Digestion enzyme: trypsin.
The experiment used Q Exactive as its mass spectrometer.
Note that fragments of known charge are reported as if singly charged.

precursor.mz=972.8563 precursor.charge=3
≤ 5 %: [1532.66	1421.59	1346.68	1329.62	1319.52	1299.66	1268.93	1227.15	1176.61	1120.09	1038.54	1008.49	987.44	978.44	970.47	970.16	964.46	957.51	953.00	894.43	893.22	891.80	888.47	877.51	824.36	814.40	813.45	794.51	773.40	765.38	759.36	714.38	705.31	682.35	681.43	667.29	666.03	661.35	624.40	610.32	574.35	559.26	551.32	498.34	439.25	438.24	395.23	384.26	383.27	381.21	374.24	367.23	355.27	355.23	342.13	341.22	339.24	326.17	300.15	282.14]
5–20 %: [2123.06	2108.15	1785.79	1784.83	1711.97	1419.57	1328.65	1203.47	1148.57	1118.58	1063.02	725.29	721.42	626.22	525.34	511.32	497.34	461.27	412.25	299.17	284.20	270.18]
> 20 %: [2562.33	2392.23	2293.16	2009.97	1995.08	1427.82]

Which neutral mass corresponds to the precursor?
Neutral mass = 3 × (m/z − 1.00728) = 2915.547 Da.

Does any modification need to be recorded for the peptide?
Yes. To report: carbamidomethylation on C17 and carbamidomethylation on C18.

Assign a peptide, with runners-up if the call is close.
ILQGIVGILPKPLMDMC(+57.02)C(+57.02)GVFLSNLK, probability 0.99

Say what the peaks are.
int GIV 270.18 | int GIL 284.20 | int LQG 299.17 | int LPK 339.24 | b(3) 355.23 | y(3) 374.24 | int IVGI 383.27 | a(4) 384.26 | b(4)-NH3 395.23 | b(4) 412.25 | y(8)++ 439.25 | y(4) 461.27 | a(5) 497.34 | b(5) 525.34 | y(5) 574.35 | b(6) 624.40 | b(7) 681.43 | int PKPLMD 682.35 | y(6) 721.42 | b(8) 794.51 | y(8) 877.51 | y(19)++ 1118.58 | y(15) 1784.83 | y(17) 2009.97 | y(18) 2123.06 | y(20) 2293.16 | y(21) 2392.23 | y(23) 2562.33

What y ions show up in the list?
y3, y4, y5, y6, y8, y15, y17, y18, y19, y20, y21 and y23.

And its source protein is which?
Uncharacterized protein (NEMVEDRAFT_v1g114170, A7SDE3), residues 184 to 209.

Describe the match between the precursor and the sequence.
Calculated m/z: 972.8576; error: -1.3 ppm.